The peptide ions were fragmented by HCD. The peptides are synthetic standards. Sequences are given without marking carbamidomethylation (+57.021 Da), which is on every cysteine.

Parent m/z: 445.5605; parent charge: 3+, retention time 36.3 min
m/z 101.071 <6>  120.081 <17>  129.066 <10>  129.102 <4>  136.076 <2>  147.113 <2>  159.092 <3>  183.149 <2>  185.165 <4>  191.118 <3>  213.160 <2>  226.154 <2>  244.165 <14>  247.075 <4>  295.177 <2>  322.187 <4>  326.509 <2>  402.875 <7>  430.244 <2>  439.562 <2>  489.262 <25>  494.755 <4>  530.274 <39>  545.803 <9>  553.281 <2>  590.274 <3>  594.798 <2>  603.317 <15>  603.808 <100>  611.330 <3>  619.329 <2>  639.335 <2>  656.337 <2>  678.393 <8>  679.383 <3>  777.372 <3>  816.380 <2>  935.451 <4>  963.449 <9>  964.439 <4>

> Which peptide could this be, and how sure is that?
GAFARELCWPK 0.99

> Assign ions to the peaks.
m/z 147.113: y1
m/z 244.165: y2
m/z 430.244: y3
m/z 590.274: y4
m/z 494.755: y7++
m/z 530.274: y8++
m/z 603.808: y9++
m/z 402.875: y9+++
m/z 129.066: b2
m/z 129.102: y1-H2O
m/z 226.154: y2-H2O
m/z 594.798: y9-H2O++
m/z 101.071: a2
m/z 439.562: p-H2O+++
m/z 120.081: immonium F
m/z 159.092: immonium W